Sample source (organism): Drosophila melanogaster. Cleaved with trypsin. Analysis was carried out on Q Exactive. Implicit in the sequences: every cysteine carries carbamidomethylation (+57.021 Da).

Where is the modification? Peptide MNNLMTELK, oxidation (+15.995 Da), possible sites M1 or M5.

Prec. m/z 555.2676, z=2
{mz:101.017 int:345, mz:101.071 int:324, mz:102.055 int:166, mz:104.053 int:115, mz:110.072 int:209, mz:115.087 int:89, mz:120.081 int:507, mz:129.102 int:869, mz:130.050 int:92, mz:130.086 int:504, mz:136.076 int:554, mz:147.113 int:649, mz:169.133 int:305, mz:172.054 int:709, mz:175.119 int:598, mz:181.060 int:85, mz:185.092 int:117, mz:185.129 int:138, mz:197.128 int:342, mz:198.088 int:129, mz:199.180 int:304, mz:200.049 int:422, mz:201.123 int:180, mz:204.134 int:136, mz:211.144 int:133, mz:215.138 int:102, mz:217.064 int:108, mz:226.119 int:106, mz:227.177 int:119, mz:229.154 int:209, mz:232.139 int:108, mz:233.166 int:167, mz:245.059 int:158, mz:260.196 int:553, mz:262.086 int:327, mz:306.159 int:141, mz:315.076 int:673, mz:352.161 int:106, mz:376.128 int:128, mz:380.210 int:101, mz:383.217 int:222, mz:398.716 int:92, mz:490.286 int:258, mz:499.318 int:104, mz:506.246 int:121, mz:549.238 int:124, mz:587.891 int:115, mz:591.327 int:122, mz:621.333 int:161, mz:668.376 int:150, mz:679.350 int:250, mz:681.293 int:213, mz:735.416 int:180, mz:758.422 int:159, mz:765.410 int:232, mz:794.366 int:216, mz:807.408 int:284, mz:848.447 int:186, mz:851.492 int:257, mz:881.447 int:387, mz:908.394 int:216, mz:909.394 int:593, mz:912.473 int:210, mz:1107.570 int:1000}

Answer: M1 (M[Oxidation]NNLMTELK). b2 at 262.086, y5 at 621.333 and y7 at 848.447 will fit M1 but will not fit M5.

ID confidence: confident
Interpreted peaks: 102.055 -> immonium E | 104.053 -> immonium M | 129.102 -> y1-H2O | 130.086 -> y1-NH3 | 147.113 -> y1 | 198.088 -> b2-CH4SO | 245.059 -> b2-NH3 | 260.196 -> y2 | 262.086 -> b2 | 376.128 -> b3 | 490.286 -> y4 | 621.333 -> y5 | 848.447 -> y7